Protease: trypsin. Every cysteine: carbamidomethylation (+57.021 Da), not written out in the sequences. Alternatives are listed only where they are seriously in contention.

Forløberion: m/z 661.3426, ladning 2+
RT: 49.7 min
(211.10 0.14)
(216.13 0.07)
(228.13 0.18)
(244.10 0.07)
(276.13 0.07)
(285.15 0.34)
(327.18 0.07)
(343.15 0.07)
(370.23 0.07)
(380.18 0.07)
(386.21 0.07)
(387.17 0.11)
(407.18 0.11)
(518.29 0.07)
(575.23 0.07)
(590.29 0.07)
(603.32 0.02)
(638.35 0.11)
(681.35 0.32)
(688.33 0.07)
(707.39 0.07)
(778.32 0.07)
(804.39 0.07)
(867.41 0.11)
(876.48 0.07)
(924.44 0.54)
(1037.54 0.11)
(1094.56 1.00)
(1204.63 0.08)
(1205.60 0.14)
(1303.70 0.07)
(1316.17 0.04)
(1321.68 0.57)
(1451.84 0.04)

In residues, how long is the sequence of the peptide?
A total of 11 residues.

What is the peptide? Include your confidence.
* VQGIGWYLEEK (very high, 99%)

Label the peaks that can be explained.
518.29: y4
681.35: y5
867.41: y6
924.44: y7
1037.54: y8
1094.56: y9
228.13: b2
285.15: b3
804.39: b7
387.17: y3-18
1204.63: y10-18
1205.60: y10-17
603.32: y10-17^2
211.10: b2-17
1321.68: precursor
407.18: int. GWY

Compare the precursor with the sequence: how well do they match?
The theoretical m/z is 661.3430, which gives an error of -0.6 ppm.

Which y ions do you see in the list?
y4, y5, y6, y7, y8 and y9.

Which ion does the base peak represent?
The ion observed at m/z 1094.56 is y9. It represents the last 9 residues (GIGWYLEEK), charge 1+.

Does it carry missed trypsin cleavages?
Zero.